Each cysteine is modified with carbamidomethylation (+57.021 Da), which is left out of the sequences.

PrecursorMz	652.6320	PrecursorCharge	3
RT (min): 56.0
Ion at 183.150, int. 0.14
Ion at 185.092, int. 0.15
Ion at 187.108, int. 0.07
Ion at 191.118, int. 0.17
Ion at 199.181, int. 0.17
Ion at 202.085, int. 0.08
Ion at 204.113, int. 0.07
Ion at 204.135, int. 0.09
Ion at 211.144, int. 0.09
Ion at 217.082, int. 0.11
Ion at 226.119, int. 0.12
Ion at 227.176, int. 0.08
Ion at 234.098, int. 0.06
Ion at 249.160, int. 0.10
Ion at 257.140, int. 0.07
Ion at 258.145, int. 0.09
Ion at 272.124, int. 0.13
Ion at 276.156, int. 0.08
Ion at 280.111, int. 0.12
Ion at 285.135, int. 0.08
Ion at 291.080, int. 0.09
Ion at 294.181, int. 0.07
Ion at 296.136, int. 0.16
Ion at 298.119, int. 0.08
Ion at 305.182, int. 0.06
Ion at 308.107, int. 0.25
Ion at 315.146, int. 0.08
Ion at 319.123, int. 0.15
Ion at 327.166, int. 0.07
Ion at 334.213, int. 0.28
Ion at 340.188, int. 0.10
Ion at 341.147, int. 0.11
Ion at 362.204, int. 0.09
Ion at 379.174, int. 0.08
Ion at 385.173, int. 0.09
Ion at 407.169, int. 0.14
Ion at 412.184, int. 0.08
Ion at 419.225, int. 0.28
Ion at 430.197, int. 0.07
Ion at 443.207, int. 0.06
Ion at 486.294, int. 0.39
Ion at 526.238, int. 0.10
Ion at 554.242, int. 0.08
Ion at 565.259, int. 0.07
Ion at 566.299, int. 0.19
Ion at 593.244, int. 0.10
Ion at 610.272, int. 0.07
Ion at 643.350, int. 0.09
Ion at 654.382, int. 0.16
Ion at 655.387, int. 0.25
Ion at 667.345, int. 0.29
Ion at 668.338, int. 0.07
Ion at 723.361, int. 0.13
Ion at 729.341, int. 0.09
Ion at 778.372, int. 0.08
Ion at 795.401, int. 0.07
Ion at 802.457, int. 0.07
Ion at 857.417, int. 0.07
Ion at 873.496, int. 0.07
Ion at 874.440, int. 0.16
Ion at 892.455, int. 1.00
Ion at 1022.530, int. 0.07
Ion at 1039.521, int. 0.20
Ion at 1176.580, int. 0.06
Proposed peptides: no reliable match
Measured neutral mass: 1954.874 Da

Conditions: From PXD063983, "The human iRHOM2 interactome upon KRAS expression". The biological material was derived from Homo sapiens. Conditions of this sample: material: cells (anti-HA immunoprecipitate); genotype: empty vector; treatment: GFP control; medium: DMEM high glucose with 10% FBS; extract: anti-HA pull-down, on-bead tryptic digest. For digestion, trypsin was used. Which instrument and fragmentation? Q Exactive and HCD.